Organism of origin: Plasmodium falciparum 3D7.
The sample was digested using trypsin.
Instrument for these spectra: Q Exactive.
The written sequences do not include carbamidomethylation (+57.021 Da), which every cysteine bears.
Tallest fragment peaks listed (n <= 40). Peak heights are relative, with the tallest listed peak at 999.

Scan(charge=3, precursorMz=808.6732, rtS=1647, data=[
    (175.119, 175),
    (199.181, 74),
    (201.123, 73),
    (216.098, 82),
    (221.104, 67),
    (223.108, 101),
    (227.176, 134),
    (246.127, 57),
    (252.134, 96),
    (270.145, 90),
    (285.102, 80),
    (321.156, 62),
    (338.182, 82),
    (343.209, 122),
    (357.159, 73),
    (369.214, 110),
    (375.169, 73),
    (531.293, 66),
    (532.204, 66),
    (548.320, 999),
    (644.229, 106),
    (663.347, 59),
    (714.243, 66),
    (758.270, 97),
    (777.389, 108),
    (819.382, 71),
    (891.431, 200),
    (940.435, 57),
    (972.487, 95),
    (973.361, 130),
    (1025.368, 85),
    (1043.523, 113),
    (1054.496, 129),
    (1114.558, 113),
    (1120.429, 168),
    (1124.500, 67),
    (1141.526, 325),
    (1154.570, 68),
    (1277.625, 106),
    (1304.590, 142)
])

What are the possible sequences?
M(+15.99)HNNMNTNFYSYNNDPIYR
Posterior probability: 0.95

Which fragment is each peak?
548.320: y4 | 1141.526: y9 | 891.431: y7 | 175.119: y1 | 1120.429: b9 | 1304.590: y10 | 973.361: b8 | 1054.496: y8 | 777.389: y6 | 644.229: b5 | 758.270: b6 | 216.098: int. NT | 338.182: y2 | 285.102: b2 | 1124.500: y9-17 | 221.104: b2-64 | 531.293: y4-17 | 321.156: y2-17 | 663.347: y5

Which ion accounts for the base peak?
Peak m/z 548.320 -> y4: the last 4 residues (PIYR), charge 1+.

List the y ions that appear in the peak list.
y1, y2, y4, y5, y6, y7, y8, y9 and y10.

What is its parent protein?
Ubiquitin-like protein, putative (PF3D7_0922100, Q8I2T2), residues 953 to 971.

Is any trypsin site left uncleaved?
There are none.